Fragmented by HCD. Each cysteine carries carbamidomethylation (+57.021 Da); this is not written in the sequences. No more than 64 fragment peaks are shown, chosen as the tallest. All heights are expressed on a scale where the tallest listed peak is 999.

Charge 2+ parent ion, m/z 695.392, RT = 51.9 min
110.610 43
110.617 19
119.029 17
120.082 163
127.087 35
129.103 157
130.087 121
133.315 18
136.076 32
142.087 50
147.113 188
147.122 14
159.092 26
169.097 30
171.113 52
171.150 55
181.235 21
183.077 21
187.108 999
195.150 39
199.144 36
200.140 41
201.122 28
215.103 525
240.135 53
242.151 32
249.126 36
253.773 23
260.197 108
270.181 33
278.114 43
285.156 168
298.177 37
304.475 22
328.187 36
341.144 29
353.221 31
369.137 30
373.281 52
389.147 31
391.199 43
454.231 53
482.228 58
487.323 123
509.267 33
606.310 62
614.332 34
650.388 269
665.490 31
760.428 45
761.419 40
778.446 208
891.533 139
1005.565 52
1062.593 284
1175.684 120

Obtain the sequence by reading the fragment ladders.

Charge 2+ and m/z 695.392 put the neutral mass of the precursor at 1388.769 Da.

Stepping through the y ions from the C-terminus, beginning from water plus a proton (19.018):
y1 147.113: +128.095 = K
y2 260.197: +113.084 = L/I
y3 373.281: +113.084 = L/I
y4 487.323: +114.042 = N
y5 650.388: +163.065 = Y
y6 778.446: +128.058 = Q
y7 891.533: +113.087 = L/I
y8 1005.565: +114.032 = N
y9 1062.593: +57.028 = G
y10 1175.684: +113.091 = L/I
MH+ exceeds the last y ion by 214.09, corresponding to a gap that could be D + V

b series, reading in from the N-terminus, initial value a proton (1.007):
b2 215.103: +214.096 = a gap that could be D + V
b3 328.187: +113.084 = L/I

Combined: [214.096]LGNLQYNLLK. These steps give only the mass of each gap. Read L as L or I.

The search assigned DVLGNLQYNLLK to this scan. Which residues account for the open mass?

The gap of 214.096 is DV, calculated 214.095.
Total: 1388.766 Da calculated, 1388.769 Da from the precursor.

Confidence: firm
Annotation:
m/z 187.108: a2
m/z 215.103: b2
m/z 1062.593: y9
m/z 650.388: y5
m/z 778.446: y6
m/z 147.113: y1
m/z 285.156: internal-LGN
m/z 129.103: y1-H2O
m/z 891.533: y7
m/z 487.323: y4
m/z 130.087: y1-NH3
m/z 1175.684: y10
m/z 260.197: y2
m/z 482.228: b5-NH3
m/z 373.281: y3
m/z 171.113: internal-LG
m/z 1005.565: y8
m/z 391.199: internal-YNL
m/z 278.114: internal-YN
m/z 761.419: y6-NH3
m/z 328.187: b3
m/z 270.181: internal-VLG
m/z 136.076: Imm-Y
m/z 242.151: internal-LQ